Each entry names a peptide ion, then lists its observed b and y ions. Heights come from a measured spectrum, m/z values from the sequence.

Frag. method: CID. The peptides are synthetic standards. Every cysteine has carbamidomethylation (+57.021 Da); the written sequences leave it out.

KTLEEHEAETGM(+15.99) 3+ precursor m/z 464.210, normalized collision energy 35
166.053 23 y1+
172.121 1 b3++
223.075 7 y2+
230.150 1 b2+
301.163 1 b5++
324.122 5 y3+
343.234 1 b3+
369.693 2 b6++
395.655 1 y7++
434.214 5 b7++
472.277 3 b4+
524.202 1 y5+
524.698 1 y9++
534.254 23 b9++
581.240 1 y10++
584.778 30 b10++
601.319 1 b5+
613.288 100 b11++
631.764 6 y11++
653.245 1 y6+
738.378 1 b6+
867.421 1 b7+
938.458 1 b8+
1048.389 1 y9+

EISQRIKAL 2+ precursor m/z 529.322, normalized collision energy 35
203.139 11 y2+
222.663 1 y4++
243.134 12 b2+
330.166 1 b3+
331.234 12 y3+
364.742 2 y6++
408.259 27 y7++
428.256 7 b7++
444.318 5 y4+
458.225 1 b4+
463.775 100 b8++
464.801 20 y8++
600.419 5 y5+
614.326 10 b5+
727.410 20 b6+
728.478 9 y6+
815.510 39 y7+
855.505 20 b7+
926.542 8 b8+
928.594 1 y8+

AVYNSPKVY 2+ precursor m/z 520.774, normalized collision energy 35
171.113 19 b2+
182.081 32 y1+
253.652 1 y4++
281.150 18 y2+
297.168 1 y5++
334.176 15 b3+
354.190 1 y6++
380.703 1 b7++
409.245 6 y3+
430.237 11 b8++
435.721 100 y7++
448.219 17 b4+
485.256 2 y8++
506.297 53 y4+
535.251 22 b5+
593.329 42 y5+
632.304 2 b6+
707.372 44 y6+
760.399 26 b7+
859.467 68 b8+
870.436 86 y7+
969.504 1 y8+

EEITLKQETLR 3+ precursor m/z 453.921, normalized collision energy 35
175.119 1 y1+
195.129 1 y3++
259.092 2 b2+
259.650 2 y4++
288.203 2 y2+
323.680 4 y5++
357.705 1 b6++
372.177 1 b3+
387.727 100 y6++
389.251 13 y3+
421.735 1 b7++
444.269 19 y7++
473.224 1 b4+
486.256 8 b8++
494.793 41 y8++
518.293 11 y4+
536.780 1 b9++
551.335 17 y9++
586.308 1 b5+
593.322 2 b10++
615.856 1 y10++
646.352 3 y5+
714.403 1 b6+
774.447 1 y6+

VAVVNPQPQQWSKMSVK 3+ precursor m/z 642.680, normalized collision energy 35
246.181 1 y2+
270.181 9 b3+
296.678 1 y5++
340.194 1 y6++
369.250 6 b4+
433.234 1 y7++
464.254 1 y4+
483.293 8 b5+
497.263 1 y8++
561.292 1 y9++
580.345 1 b6+
592.349 1 y5+
609.819 8 y10++
673.848 2 y11++
679.381 1 y6+
708.404 1 b7+
722.374 100 y12++
779.396 82 y13++
797.414 1 b14++
805.457 1 b8+
828.930 85 y14++
865.460 1 y7+
878.464 93 y15++
890.464 1 b16++
913.983 18 y16++
933.515 1 b9+
993.519 1 y8+
1061.574 1 b10+
1121.577 1 y9+
1218.630 1 y10+
1247.653 1 b11+

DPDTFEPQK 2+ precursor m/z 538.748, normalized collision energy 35
213.087 15 b2+
251.137 1 y4++
275.171 2 y2+
324.671 1 y5++
328.114 26 b3+
372.224 63 y3+
375.195 1 y6++
429.162 38 b4+
432.709 6 y7++
481.235 33 y8++
501.267 41 y4+
576.230 14 b5+
648.335 100 y5+
705.273 61 b6+
749.383 46 y6+
802.325 1 b7+
864.410 43 y7+
930.384 16 b8+
961.463 1 y8+

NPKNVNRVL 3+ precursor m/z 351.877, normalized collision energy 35
132.102 13 y1+
194.139 1 y3++
212.103 1 b2+
227.624 1 b4++
231.170 4 y2+
251.161 5 y4++
277.158 3 b5++
300.695 16 y5++
334.180 5 b6++
357.716 1 y6++
387.271 19 y3+
412.230 5 b7++
421.764 18 y7++
454.241 27 b4+
470.290 100 y8++
501.314 29 y4+
553.309 1 b5+
600.383 1 y5+
667.352 1 b6+
714.426 1 y6+
823.453 1 b7+
842.521 1 y7+

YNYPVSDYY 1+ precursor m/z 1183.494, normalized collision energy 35
345.145 1 y2+
441.177 4 b3+
460.171 1 y3+
538.230 1 b4+
547.203 2 y4+
637.298 13 b5+
646.272 1 y5+
724.330 5 b6+
743.325 100 y6+
839.357 20 b7+
906.388 56 y7+
1002.420 49 b8+
1020.431 1 y8+

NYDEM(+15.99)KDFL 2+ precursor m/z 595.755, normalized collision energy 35
278.114 25 b2+
279.170 17 y2+
335.167 1 y5++
393.140 9 b3+
394.197 2 y3+
399.689 1 y6++
456.674 24 b7++
522.183 20 b4+
522.292 20 y4+
530.208 100 b8++
538.734 21 y8++
669.218 21 b5+
669.328 21 y5+
797.313 5 b6+
798.370 17 y6+
912.340 51 b7+
913.397 96 y7+
1059.409 40 b8+
1076.460 1 y8+

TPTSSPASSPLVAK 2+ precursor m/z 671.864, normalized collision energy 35
199.108 2 b2+
218.150 2 y2+
300.155 2 b3+
317.218 1 y3+
351.213 3 y7++
386.732 1 y8++
387.187 4 b4+
430.302 1 y4+
435.258 8 y9++
474.219 13 b5+
478.774 6 y10++
522.290 1 y11++
527.355 5 y5+
571.272 1 b6+
572.814 2 y12++
614.387 7 y6+
621.340 16 y13++
642.309 2 b7+
701.419 7 y7+
729.341 1 b8+
772.456 4 y8+
816.373 1 b9+
869.509 100 y9+
913.426 1 b10+
956.541 20 y10+
1026.510 2 b11+
1043.573 16 y11+
1125.579 6 b12+
1144.621 11 y12+
1196.616 3 b13+
1241.674 1 y13+

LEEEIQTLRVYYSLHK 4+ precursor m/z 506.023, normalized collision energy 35
147.113 1 y1+
162.101 1 y4+++
199.132 1 y3++
216.455 3 y5+++
242.648 6 y4++
243.134 33 b2+
284.172 4 y2+
324.179 4 y5++
372.177 9 b3+
397.256 4 y3+
405.711 3 y6++
427.243 8 y10+++
455.245 12 y7++
469.930 17 y11+++
484.288 16 y4+
501.219 3 b4+
533.296 8 y8++
550.638 10 y13+++
556.801 4 b9++
589.838 23 y9++
593.653 100 y14+++
606.335 5 b10++
614.303 12 b5+
625.660 7 b15+++
636.667 37 y15+++
640.362 98 y10++
647.351 13 y5+
704.391 32 y11++
742.362 2 b6+
760.933 12 y12++
769.398 1 b12++
810.414 3 y6+
825.454 5 y13++
843.409 1 b7+
869.457 1 b14++
909.483 2 y7+
956.494 1 b8+
1065.584 1 y8+
1112.595 1 b9+
1211.663 1 b10+

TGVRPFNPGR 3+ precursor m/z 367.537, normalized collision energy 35
159.076 11 b2+
165.100 8 y3++
175.119 1 y1+
207.627 1 b4++
222.122 1 y4++
232.140 4 y2+
256.153 2 b5++
258.145 3 b3+
329.193 44 y3+
344.182 2 y6++
386.709 37 b7++
414.246 2 b4+
422.233 21 y7++
435.235 1 b8++
443.236 4 y4+
463.746 4 b9++
471.767 100 y8++
500.278 80 y9++
511.299 1 b5+
590.305 1 y5+
658.367 3 b6+
687.357 1 y6+
772.410 4 b7+

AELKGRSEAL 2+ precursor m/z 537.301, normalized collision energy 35
201.087 12 b2+
203.139 2 y2+
250.147 1 b5++
288.161 1 y5++
314.171 4 b3+
316.672 1 y6++
328.198 1 b6++
332.182 1 y3+
371.714 7 b7++
436.235 10 b8++
437.261 100 y8++
442.266 1 b4+
471.754 17 b9++
499.287 1 b5+
501.783 3 y9++
575.315 3 y5+
632.336 67 y6+
655.389 3 b6+
742.421 9 b7+
760.431 28 y7+
871.463 3 b8+
873.515 14 y8+
942.500 2 b9+
1002.558 1 y9+

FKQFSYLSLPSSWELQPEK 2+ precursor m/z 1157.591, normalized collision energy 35
373.208 8 y3+
404.229 1 b3+
501.267 2 y4+
551.298 2 b4+
552.272 1 y9++
606.327 1 b10++
614.351 3 y5+
638.330 2 b5+
657.340 1 y11++
693.359 1 b12++
743.393 2 y6+
757.398 1 y13++
786.398 2 b13++
801.393 6 b6+
882.446 1 y15++
907.462 1 b15++
914.477 18 b7+
929.473 3 y7+
955.980 1 y16++
1001.509 9 b8+
1016.505 3 y8+
1020.010 1 y17++
1020.017 1 b17++
1084.057 1 y18++
1084.539 3 b18++
1103.537 5 y9+
1114.593 61 b9+
1200.589 100 y10+
1211.646 1 b10+
1298.678 1 b11+
1313.674 16 y11+
1385.710 2 b12+
1400.706 33 y12+
1513.790 16 y13+
1571.789 2 b13+
1676.853 6 y14+
1700.832 3 b14+
1763.885 7 y15+
1813.916 3 b15+
1910.953 4 y16+
1941.974 23 b16+